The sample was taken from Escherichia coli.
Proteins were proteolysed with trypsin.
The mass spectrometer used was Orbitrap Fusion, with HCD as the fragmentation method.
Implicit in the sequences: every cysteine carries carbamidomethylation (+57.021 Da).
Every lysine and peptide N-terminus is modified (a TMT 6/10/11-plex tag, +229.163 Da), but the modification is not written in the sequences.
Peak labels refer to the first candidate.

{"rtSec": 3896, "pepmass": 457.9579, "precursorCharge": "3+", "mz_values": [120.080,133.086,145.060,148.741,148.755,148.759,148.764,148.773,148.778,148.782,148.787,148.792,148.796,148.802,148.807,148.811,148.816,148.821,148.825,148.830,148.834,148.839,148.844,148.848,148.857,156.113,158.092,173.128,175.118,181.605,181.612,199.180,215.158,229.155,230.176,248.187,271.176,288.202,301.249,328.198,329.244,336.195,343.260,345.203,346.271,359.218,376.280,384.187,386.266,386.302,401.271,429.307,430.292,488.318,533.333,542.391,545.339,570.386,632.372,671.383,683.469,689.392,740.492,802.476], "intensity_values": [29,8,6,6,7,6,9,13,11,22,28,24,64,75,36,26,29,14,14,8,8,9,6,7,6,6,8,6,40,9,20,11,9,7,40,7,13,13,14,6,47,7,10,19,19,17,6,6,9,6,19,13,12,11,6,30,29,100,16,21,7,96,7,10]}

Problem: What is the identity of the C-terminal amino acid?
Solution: Arginine, i.e. R.

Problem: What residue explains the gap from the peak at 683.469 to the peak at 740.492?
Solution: Difference 57.023, in line with glycine (G) (residue mass 57.021).

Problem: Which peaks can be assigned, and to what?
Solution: 175.12 [y1 +R], 288.20 [y2 +L], 488.32 [y4 +SI], 545.34 [y5 +G], 632.37 [y6 +S], 689.39 [y7 +G], 345.20 [y7^2], 802.48 [y8 +L], 683.47 [b4], 740.49 [b5 +G], 158.09 [y1-NH3], 271.18 [y2-NH3], 671.38 [y7-H2O], 336.20 [y7-H2O^2], 145.06 [int GS]

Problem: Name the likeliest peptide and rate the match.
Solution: VQLLGSGSILR (0.99)

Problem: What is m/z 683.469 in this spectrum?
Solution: The ion at m/z 683.469 is b4, corresponding to the first 4 residues (VQLL), charge 1+.